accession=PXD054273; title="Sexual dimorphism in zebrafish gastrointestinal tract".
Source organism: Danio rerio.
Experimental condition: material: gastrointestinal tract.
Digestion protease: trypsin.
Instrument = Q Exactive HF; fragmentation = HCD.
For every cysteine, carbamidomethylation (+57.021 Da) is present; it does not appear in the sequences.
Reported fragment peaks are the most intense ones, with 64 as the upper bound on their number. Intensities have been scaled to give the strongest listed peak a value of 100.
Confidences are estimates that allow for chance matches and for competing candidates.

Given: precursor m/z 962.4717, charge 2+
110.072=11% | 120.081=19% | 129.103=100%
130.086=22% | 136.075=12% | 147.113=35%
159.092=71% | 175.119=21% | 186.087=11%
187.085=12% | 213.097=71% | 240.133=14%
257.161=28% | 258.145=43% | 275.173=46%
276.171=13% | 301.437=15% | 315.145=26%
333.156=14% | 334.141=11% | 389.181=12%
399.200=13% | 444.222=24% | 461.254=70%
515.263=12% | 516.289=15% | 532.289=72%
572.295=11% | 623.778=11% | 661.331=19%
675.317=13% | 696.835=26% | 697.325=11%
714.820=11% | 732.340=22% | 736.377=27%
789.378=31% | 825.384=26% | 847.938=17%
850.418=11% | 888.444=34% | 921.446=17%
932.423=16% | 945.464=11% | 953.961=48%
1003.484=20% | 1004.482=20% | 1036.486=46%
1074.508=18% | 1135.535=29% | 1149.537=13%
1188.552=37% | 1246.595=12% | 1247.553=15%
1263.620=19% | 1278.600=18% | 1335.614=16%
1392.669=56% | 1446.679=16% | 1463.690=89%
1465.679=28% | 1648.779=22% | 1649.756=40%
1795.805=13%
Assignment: KFGQAGFNADVQEAWQK (high)
PTMs: none; Molecular formula: C87H126N24O26; Precursor error: +0.7 ppm; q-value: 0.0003; From protein: Hemoglobin subunit beta-1 (ba1, Q90486); Position in protein: 118-134
Assigned peaks: 120.081: immonium F, 129.103: y_1-18, 130.086: y_1-17, 147.113: y_1, 159.092: immonium W, 186.087: internal-GQ, 257.161: y_2-18, 258.145: y_2-17, 275.173: y_2, 276.171: b_2, 315.145: internal-WQ, 333.156: internal-FGQ, 444.222: b_4-17, 461.254: b_4, 515.263: b_5-17, 532.289: b_5, 661.331: y_5, 696.835: b_13^2, 732.340: b_14^2, 736.377: b_7, 789.378: y_6, 825.384: b_15^2, 850.418: b_8, 888.444: y_7, 921.446: b_9, 953.961: parent-17^2, 1003.484: y_8, 1004.482: y_8+i, 1036.486: b_10, 1074.508: y_9, 1135.535: b_11, 1188.552: y_10, 1246.595: b_12-17, 1263.620: b_12, 1335.614: y_11, 1392.669: b_13, 1446.679: b_14-17, 1463.690: b_14, 1648.779: y_15, 1649.756: b_15, 1795.805: y_16